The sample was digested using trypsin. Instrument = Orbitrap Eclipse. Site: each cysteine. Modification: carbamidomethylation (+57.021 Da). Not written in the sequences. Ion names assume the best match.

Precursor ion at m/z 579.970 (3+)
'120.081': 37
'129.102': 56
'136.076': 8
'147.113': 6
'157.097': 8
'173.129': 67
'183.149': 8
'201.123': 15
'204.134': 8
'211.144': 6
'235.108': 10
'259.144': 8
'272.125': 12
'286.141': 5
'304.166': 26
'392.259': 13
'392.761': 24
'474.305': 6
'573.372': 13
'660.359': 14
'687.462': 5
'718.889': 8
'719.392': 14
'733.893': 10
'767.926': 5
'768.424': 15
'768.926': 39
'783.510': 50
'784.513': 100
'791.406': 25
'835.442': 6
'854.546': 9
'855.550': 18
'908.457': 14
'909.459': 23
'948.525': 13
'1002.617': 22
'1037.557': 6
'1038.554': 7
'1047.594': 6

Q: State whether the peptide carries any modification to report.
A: No modification to report.

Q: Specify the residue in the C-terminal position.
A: Residue: lysine (K).

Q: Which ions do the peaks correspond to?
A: 147.113 (y(1)), 204.134 (y(2)), 835.442 (y(7)), 948.525 (y(8)), 1047.594 (y(9)), 660.359 (y(12)++), 733.893 (y(13)++), 791.406 (y(14)++), 157.097 (b(2)), 272.125 (b(3)), 129.102 (a(2)), 120.081 (imm F)

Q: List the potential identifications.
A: GVDFSNAVLDRVNFGK (prob. 0.99)
Further peaks fit a co-eluting peptide: GVFAPIVVVTR (2+), giving 304.166 (b(3)), 474.305 (y(4)), 573.372 (y(5)), 783.510 (y(7)), 854.546 (y(8))